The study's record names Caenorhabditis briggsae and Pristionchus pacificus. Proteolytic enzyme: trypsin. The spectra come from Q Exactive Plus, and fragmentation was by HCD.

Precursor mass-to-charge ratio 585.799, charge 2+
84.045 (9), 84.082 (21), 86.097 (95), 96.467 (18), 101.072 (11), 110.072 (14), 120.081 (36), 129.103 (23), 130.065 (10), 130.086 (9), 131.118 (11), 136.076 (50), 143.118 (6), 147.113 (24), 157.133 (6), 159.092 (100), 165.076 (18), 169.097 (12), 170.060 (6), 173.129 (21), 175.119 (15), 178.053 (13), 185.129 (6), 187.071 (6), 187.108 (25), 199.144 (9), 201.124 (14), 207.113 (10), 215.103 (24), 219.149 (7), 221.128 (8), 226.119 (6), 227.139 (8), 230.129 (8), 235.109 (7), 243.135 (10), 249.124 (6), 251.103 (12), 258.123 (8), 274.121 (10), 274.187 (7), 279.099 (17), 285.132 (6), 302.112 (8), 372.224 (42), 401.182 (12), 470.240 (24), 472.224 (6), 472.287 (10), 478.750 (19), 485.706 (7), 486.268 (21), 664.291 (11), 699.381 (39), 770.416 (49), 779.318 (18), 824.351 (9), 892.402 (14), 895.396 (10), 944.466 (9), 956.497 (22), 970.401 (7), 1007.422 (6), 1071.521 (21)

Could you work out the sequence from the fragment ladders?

A precursor at m/z 585.799 with charge 2+ means a neutral mass of 1169.583 Da.

y series, C-terminal end first, starting from the mass of water plus a proton (19.018):
y1 147.113: +128.095 = K
y3 372.224: +225.111 = perhaps P + Q (order unknown)
y4 486.268: +114.044 = N
y6 699.381: +213.113 = perhaps G + R, or N + V (order unknown)
y7 770.416: +71.035 = A
y8 956.497: +186.081 = W
y9 1071.521: +115.024 = D
Last y -> MH+ (whole peptide): 99.07 = V

The b-ion series, read from the N-terminus, with a start of 1.007 (one proton):
b2 215.103: +214.096 = perhaps D + V (order unknown)
b3 401.182: +186.079 = W
b4 472.224: +71.042 = A

The steps fix VDWA<gap 213.113>N<gap 225.111>K, where a mass stands for residues that they leave open.

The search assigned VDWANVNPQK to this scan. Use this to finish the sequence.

213.113 Da is NV, whose residues add up to 213.111.
225.111 Da is PQ, whose residues add up to 225.111.
Peptide mass: 1169.583 Da (calculated).

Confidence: 99%
Annotation:
84.045 → Q-NH3 immonium
84.082 → K-NH3 immonium
101.072 → Q immonium
129.103 → y1-H2O
130.086 → y1-NH3
147.113 → y1
159.092 → W immonium
187.108 → a2
215.103 → b2
372.224 → y3
401.182 → b3
470.240 → y8-NH3(2+)
472.224 → b4
478.750 → y8(2+)
486.268 → y4
699.381 → y6
770.416 → y7
956.497 → y8
1071.521 → y9